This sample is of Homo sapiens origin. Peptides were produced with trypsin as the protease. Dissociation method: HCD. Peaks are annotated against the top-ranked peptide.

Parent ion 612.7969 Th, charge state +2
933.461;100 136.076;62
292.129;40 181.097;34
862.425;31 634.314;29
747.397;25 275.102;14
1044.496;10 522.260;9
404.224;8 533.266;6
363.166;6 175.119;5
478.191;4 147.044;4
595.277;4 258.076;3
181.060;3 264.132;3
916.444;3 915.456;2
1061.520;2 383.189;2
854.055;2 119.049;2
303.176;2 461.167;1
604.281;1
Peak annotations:
y1 175.12
y2 303.18
y3 404.22
y4 533.27
y5 634.31
y6 747.40
y7 862.43
y8 933.46
y9 1061.52
b2 292.13
b3 363.17
b4 478.19
y8-H2O 915.46
y9-NH3 1044.50
y9-H2O++ 522.26
b2-NH3 275.10
b4-NH3 461.17
a2 264.13
prec-NH3++ 604.28
imm. Y 136.08
Candidate: YQAN(deam)ITETQR
ID confidence: 99%
Theoretical neutral mass: 1223.5782 Da
Precursor error: +0.8 ppm
Taxon: Homo sapiens
Neutral mass: 1223.579 Da
Order taken from the database: none